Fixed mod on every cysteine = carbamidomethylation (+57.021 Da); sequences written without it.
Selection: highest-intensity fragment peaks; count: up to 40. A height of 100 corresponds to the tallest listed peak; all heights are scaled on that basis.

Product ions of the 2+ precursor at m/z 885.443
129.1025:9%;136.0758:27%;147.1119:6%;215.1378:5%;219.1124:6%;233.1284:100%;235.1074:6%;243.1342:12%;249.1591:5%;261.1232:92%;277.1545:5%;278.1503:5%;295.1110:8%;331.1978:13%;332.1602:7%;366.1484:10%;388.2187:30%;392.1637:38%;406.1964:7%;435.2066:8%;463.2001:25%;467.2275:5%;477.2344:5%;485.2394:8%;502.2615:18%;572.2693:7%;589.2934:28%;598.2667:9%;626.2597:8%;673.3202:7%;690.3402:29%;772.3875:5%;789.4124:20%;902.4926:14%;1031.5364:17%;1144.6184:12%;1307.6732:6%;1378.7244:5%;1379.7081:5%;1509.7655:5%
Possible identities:
  PYMAYLEIVTSNGPSK (0.99)
Modified residues: none | Theoretical neutral mass: 1768.8706 Da | Intensity explained: 96% | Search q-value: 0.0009 | Order taken from the database: P1-Y2, P14-S15
Fragment matches: 129.1025 [y1-H2O], 136.0758 [immonium Y], 147.1119 [y1], 215.1378 [internal LE-CO], 233.1284 [a2], 235.1074 [internal AY], 243.1342 [internal LE], 249.1591 [internal YL-CO], 261.1232 [b2], 277.1545 [internal YL], 295.1110 [internal YM], 331.1978 [y3], 366.1484 [internal YMA], 388.2187 [y4], 392.1637 [b3], 406.1964 [internal YLE], 435.2066 [a4], 463.2001 [b4], 477.2344 [internal AYLE], 485.2394 [y5-NH3], 502.2615 [y5], 572.2693 [y6-NH3], 589.2934 [y6], 598.2667 [a5], 626.2597 [b5], 673.3202 [y7-NH3], 690.3402 [y7], 772.3875 [y8-NH3], 789.4124 [y8], 902.4926 [y9], 1031.5364 [y10], 1144.6184 [y11], 1307.6732 [y12], 1378.7244 [y13], 1509.7655 [y14]

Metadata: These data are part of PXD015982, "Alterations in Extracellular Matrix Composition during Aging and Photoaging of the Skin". Organism: Homo sapiens. Recorded for this sample: material: skin, inner arm (sun-protected); extract: cellular fraction (NaCl/CHAPS). Protein cleavage by trypsin. Which instrument? LTQ Orbitrap Velos.